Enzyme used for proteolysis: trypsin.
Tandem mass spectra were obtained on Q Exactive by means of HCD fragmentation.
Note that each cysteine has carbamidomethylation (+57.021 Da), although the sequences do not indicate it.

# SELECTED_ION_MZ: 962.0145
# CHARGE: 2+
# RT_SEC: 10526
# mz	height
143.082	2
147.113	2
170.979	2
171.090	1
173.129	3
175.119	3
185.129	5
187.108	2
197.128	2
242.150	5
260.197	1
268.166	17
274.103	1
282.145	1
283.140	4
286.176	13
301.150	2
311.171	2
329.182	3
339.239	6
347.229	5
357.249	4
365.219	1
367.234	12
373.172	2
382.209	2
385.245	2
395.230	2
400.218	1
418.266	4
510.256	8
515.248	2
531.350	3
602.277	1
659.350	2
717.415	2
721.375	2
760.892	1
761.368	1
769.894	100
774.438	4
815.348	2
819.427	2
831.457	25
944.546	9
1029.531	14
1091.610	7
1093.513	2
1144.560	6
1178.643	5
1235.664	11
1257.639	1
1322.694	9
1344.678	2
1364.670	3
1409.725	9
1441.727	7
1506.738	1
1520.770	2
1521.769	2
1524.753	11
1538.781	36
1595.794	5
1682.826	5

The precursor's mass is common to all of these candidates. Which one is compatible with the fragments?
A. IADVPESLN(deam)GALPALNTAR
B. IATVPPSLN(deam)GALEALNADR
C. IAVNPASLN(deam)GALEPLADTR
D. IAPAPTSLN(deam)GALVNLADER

Chosen: B (IATVPPSLN(deam)GALEALNADR).

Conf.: very high
Ions assigned:
mz,ion
175.119,y1+
659.350,y6+
1029.531,y10+
1144.560,y11+
1257.639,y12+
1344.678,y13+
1441.727,y14+
721.375,y14++
1538.781,y15+
769.894,y15++
819.427,y16++
185.129,b2+
286.176,b3+
385.245,b4+
1520.770,y15-H2O+
760.892,y15-H2O++
268.166,b3-H2O+
367.234,b4-H2O+
357.249,a4+
197.128,int. VP
242.150,int. GAL
282.145,int. PPS
373.172,int. SLN(deam)G
395.230,int. TVPP
510.256,int. PPSLN(deam)
1521.769,y15-H2O+ iso1